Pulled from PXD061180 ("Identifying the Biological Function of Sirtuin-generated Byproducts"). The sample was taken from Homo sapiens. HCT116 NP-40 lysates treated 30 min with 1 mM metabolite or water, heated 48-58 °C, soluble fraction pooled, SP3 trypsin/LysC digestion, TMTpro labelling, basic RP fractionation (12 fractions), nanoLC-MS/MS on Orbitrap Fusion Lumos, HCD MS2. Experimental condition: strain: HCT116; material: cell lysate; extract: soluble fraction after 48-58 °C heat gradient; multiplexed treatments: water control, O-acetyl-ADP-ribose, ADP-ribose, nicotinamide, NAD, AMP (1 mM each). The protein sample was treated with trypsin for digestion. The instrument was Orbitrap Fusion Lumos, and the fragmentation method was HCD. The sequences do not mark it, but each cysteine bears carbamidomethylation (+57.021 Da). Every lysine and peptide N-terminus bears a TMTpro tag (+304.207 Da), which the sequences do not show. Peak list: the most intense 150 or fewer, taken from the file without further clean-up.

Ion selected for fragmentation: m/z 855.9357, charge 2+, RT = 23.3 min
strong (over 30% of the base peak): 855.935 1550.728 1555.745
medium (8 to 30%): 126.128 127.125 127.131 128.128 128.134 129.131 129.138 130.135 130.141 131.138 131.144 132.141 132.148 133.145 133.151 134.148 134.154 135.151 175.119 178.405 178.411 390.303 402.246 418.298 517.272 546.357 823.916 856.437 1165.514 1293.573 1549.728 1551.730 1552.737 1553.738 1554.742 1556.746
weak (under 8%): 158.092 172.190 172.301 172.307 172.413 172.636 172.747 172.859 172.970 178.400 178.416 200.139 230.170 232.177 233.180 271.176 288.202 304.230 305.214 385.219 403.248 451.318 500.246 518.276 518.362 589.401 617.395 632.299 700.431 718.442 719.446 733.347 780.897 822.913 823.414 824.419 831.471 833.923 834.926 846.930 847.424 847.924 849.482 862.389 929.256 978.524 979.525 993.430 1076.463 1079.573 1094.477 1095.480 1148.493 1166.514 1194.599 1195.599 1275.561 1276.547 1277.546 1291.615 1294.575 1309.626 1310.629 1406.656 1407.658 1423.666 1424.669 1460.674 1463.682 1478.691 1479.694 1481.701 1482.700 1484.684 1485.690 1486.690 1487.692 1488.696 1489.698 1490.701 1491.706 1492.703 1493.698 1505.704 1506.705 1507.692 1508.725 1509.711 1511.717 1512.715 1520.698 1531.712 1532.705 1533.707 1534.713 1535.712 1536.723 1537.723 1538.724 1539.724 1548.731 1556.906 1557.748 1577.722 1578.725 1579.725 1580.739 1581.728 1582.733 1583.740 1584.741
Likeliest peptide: LQATMETDDNIR (prob. 99%)
Modified residues: only the fixed ones
Chemical formula: C64[13C]7H120N18[15N]2O26S
Calculated mass: 1709.8579 Da
Precursor error: -0.6 ppm
Matched intensity: 59%
Cleavages seen: 11 of 11
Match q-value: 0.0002
Source protein: Lipopolysaccharide-responsive and beige-like anchor protein (LRBA, P50851)
Protein's organism: Homo sapiens
Peaks accounted for: 175.12 (y1+) | 288.20 (y2+) | 402.25 (y3+) | 517.27 (y4+) | 632.30 (y5+) | 733.35 (y6+) | 862.39 (y7+) | 993.43 (y8+) | 1094.48 (y9+) | 1165.51 (y10+) | 1293.57 (y11+) | 418.30 (b1+) | 546.36 (b2+) | 617.40 (b3+) | 718.44 (b4+) | 849.48 (b5+) | 978.52 (b6+) | 1079.57 (b7+) | 1194.60 (b8+) | 1309.63 (b9+) | 1423.67 (b10+) | 158.09 (y1-NH3+) | 271.18 (y2-NH3+) | 385.22 (y3-NH3+) | 500.25 (y4-NH3+) | 1076.46 (y9-H2O+) | 1148.49 (y10-NH3+) | 1275.56 (y11-H2O+) | 1276.55 (y11-NH3+) | 700.43 (b4-H2O+) | 831.47 (b5-H2O+) | 1291.62 (b9-H2O+) | 390.30 (a1+) | 518.36 (a2+) | 589.40 (a3+) | 846.93 (p-H2O++) | 855.94 (p++) | 305.21 (cleaved tag) | 126.13 (reporter ion) | 127.13 (reporter ion) | 127.13 (reporter ion) | 128.13 (reporter ion) | 128.13 (reporter ion) | 129.13 (reporter ion) | 129.14 (reporter ion) | 130.14 (reporter ion) | 130.14 (reporter ion) | 131.14 (reporter ion) | 131.14 (reporter ion) | 132.14 (reporter ion) | 132.15 (reporter ion) | 133.15 (reporter ion) | 133.15 (reporter ion) | 134.15 (reporter ion) | 134.15 (reporter ion) | 135.15 (reporter ion) | 403.25 (y3+ isotope) | 518.28 (y4+ isotope) | 719.45 (b4+ isotope) | 856.44 (p++ isotope) | 979.53 (b6+ isotope) | 1095.48 (y9+ isotope) | 1166.51 (y10+ isotope) | 1195.60 (b8+ isotope) | 1277.55 (y11-NH3+ isotope) | 1294.58 (y11+ isotope) | 1310.63 (b9+ isotope) | 1424.67 (b10+ isotope)